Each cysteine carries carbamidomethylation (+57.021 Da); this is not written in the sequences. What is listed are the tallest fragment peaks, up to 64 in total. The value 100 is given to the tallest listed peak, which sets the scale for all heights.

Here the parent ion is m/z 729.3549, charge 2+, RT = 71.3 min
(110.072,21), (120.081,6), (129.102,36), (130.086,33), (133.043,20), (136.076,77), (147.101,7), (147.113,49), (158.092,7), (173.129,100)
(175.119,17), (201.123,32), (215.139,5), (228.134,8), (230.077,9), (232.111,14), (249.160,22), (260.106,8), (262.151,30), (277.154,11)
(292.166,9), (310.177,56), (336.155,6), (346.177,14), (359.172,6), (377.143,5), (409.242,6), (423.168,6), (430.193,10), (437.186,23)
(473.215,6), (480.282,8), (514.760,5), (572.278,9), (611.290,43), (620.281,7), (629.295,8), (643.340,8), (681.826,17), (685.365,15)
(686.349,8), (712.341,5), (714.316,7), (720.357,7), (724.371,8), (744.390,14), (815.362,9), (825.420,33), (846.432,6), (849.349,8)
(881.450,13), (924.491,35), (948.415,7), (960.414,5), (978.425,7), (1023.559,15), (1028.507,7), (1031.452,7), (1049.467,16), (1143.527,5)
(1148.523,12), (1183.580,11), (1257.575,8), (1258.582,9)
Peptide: SLNDFHTYAVYK
Confidence: 99%
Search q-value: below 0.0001
Protein's organism: Chlamydomonas reinhardtii
Measured neutral mass: 1456.695 Da
Order not fixed by the main ion series: S1-L2
Peak identities:
mz,ion
147.113,y1
310.177,y2
409.242,y3
480.282,y4
643.340,y5
744.390,y6
881.450,y7
1028.507,y8
514.760,y8^2+
1143.527,y9
572.278,y9^2+
1257.575,y10
629.295,y10^2+
201.123,b2
430.193,b4
714.316,b6
815.362,b7
978.425,b8
1049.467,b9
1148.523,b10
129.102,y1-H2O
130.086,y1-NH3
292.166,y2-H2O
620.281,y10-H2O^2+
960.414,b8-H2O
1031.452,b9-H2O
173.129,a2
720.357,parent-H2O^2+
228.134,int LN
230.077,int ND
336.155,int TYA
377.143,int NDF
110.072,Imm-H
120.081,Imm-F
136.076,Imm-Y
1258.582,y10 13C

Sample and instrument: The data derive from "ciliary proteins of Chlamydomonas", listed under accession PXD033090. Organism of origin: Chlamydomonas reinhardtii. Experimental condition: strain: 21gr (CC-1690, mt+); genotype: wild type; material: cilia. Cleavage enzyme: trypsin. Peptides were fragmented with HCD and the spectra were recorded on Q Exactive HF.